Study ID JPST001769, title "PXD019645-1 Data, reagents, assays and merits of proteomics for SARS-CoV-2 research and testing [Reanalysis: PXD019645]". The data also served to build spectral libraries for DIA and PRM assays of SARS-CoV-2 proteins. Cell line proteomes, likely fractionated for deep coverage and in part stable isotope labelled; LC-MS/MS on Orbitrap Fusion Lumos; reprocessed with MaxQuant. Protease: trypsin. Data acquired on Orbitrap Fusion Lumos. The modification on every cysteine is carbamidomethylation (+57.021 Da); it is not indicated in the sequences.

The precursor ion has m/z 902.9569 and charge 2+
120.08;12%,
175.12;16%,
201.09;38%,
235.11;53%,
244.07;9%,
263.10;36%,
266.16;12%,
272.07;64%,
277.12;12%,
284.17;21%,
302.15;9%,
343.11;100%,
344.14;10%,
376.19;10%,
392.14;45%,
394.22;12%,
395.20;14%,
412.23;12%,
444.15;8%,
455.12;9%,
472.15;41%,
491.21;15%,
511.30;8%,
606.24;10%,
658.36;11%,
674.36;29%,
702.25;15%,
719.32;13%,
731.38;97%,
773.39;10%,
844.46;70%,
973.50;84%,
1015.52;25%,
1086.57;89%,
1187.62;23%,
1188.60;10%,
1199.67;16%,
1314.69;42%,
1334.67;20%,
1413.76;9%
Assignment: DFEVDLLEIGGSQNLR - 0.99
PTMs: none | Elemental formula: C78H125N21O28 | Calculated mass: 1803.9003 Da | Mass error: -0.6 ppm | Matched intensity: 51% | Bonds covered: 10 of 15 | Precursor neutral mass: 1803.899 Da
Annotation: 175.12 [y1] | 674.36 [y6] | 731.38 [y7] | 844.46 [y8] | 973.50 [y9] | 1199.67 [y11] | 1314.69 [y12] | 1413.76 [y13] | 263.10 [b2] | 392.14 [b3] | 491.21 [b4] | 606.24 [b5] | 719.32 [b6] | 235.11 [a2] | 277.12 [int(FE)] | 344.14 [int(EVD)] | 376.19 [int(FEV)] | 120.08 [imm F]